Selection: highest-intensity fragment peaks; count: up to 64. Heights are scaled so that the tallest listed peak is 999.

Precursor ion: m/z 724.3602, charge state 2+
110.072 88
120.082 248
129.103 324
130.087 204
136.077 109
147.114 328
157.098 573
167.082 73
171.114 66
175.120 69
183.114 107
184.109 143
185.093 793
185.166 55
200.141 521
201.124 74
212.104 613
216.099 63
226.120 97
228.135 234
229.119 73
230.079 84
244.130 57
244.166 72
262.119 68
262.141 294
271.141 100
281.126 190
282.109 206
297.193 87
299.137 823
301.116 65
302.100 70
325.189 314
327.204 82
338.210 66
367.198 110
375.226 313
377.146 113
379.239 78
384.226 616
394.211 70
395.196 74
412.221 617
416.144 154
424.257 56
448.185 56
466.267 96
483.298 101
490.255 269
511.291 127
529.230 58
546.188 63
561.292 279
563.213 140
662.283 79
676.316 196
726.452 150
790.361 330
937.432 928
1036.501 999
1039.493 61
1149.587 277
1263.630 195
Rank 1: SPNIVFNDADLDK
Estimated confidence: 99%
Mods: none; Chemical formula: C63H98N16O23; Monoisotopic mass: 1446.6991 Da; Precursor error: +4.7 ppm; Share of listed intensity explained: 88%; Cleavages seen: 11 of 12; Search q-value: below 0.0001; Protein match: Aldehyde dehydrogenase (NAD(P)(+)) (ALD5, A0A1D8PGT5); Location: 273-285; Protein's organism: Candida albicans; Measured neutral mass: 1446.706 Da
What each peak is: 120.08 imm. F | 129.10 y_1-H2O | 130.09 y_1-NH3 | 147.11 y_1 | 157.10 a_2 | 167.08 b_2-H2O | 184.11 PN-CO internal | 185.09 b_2 | 200.14 NI-CO internal | 201.12 DL-CO internal | 212.10 PN internal | 228.14 NI internal | 229.12 DL internal | 230.08 ND internal | 244.13 y_2-H2O | 262.12 FN internal | 262.14 y_2 | 271.14 a_3 | 281.13 b_3-H2O | 282.11 b_3-NH3 | 299.14 b_3 | 301.12 NDA internal | 302.10 DAD internal | 325.19 PNI internal | 327.20 NIV internal | 375.23 y_3 | 377.15 FND internal | 384.23 a_4 | 394.21 b_4-H2O | 395.20 b_4-NH3 | 412.22 b_4 | 416.14 NDAD internal | 424.26 PNIV internal | 448.19 FNDA internal | 483.30 a_5 | 490.26 y_4 | 511.29 b_5 | 561.29 y_5 | 676.32 y_6 | 790.36 y_7 | 937.43 y_8 | 1036.50 y_9 | 1149.59 y_10 | 1263.63 y_11

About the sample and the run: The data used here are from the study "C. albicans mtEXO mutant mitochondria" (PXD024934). The material is from Candida albicans. Proteins were cut into peptides with trypsin. Instrument and fragmentation method: LTQ Orbitrap Elite, HCD.